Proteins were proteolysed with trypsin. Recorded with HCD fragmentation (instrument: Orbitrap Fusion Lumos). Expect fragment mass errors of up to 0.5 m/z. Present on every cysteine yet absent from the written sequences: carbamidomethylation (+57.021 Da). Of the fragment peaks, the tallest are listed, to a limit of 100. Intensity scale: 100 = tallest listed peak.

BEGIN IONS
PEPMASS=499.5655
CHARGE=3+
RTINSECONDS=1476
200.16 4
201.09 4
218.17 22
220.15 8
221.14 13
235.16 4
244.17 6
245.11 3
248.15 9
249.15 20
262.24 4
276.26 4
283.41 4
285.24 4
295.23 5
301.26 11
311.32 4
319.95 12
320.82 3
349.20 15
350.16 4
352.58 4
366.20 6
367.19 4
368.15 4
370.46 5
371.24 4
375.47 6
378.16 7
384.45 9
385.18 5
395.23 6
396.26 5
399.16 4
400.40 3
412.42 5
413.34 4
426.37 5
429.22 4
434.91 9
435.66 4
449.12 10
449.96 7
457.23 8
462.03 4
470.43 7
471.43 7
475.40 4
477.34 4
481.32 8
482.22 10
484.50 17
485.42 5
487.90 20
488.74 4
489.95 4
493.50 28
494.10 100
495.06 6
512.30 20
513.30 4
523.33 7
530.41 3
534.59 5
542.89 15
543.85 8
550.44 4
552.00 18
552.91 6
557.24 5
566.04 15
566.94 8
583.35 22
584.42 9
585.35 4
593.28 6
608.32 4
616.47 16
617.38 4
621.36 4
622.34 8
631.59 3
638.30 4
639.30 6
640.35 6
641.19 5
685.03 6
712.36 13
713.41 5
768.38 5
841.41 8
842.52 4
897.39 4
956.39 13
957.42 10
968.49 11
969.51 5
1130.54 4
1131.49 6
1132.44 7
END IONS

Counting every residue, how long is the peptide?
The peptide is 12 residues long.

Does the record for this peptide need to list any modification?
No, none to report.

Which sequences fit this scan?
QHFKDEEAYMAK
Estimated confidence: 0.99

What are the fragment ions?
ion	m/z
y2	218.17
y3	349.20
y4	512.30
y5	583.35
y6	712.36
y7	841.41
y8	956.39
y9++	542.89
y10++	616.47
y11+++	457.23
y2-H2O	200.16
b2-H2O	248.15
b2-NH3	249.15
b3-H2O	395.23
b4-H2O	523.33
b5-H2O	638.30
b5-NH3	639.30
b9-H2O	1130.54
a3	385.18
y3 13C	350.16
y5 13C	584.42
y6 13C	713.41
y7 13C	842.52
y8 13C	957.42

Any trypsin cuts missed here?
The enzyme failed to cut after K4, giving a count of 1.

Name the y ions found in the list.
y2, y3, y4, y5, y6, y7, y8, y9, y10 and y11.